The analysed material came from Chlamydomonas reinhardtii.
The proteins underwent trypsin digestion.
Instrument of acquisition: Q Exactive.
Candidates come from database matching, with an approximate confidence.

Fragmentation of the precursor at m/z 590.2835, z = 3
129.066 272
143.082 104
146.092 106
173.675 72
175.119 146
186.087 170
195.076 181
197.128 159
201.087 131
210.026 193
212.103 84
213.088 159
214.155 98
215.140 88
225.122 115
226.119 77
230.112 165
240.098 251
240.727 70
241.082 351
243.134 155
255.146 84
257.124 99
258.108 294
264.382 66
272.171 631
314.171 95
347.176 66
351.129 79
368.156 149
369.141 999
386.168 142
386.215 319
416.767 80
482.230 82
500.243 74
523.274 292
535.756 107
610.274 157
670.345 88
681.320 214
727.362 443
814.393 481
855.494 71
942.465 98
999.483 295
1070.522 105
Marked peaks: {"129.07": "int(AG)", "143.08": "int(AA)", "175.12": "y1", "186.09": "int(GQ)", "201.09": "int(EA)", "212.10": "int(NP)", "215.14": "int(LE-CO)", "225.12": "int(LE-H2O)", "230.11": "a2", "240.10": "b2-H2O", "241.08": "b2-NH3", "243.13": "int(LE)", "255.15": "y2-NH3", "257.12": "int(AGQ)", "258.11": "b2", "272.17": "y2", "314.17": "int(LEA)", "368.16": "b3-H2O", "369.14": "b3-NH3", "386.17": "b3", "386.22": "y3", "482.23": "b4-NH3", "500.24": "y9 2+", "523.27": "y4", "535.76": "y10 2+", "610.27": "b5-H2O", "670.35": "y5", "681.32": "b6-H2O", "727.36": "y6", "814.39": "y7", "942.47": "y8", "999.48": "y9", "1070.52": "y10"}
Potential peptides:
  QEQLEAAGQSGFHNPR (prob. 99%)
Precursor mass error: -0.1 ppm
Share of listed intensity explained: 83%
Backbone bonds with an ion: 12 of 15
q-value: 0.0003
Neutral mass: 1767.829 Da
Order not shown by the fragments: Q1-E2, L4-A6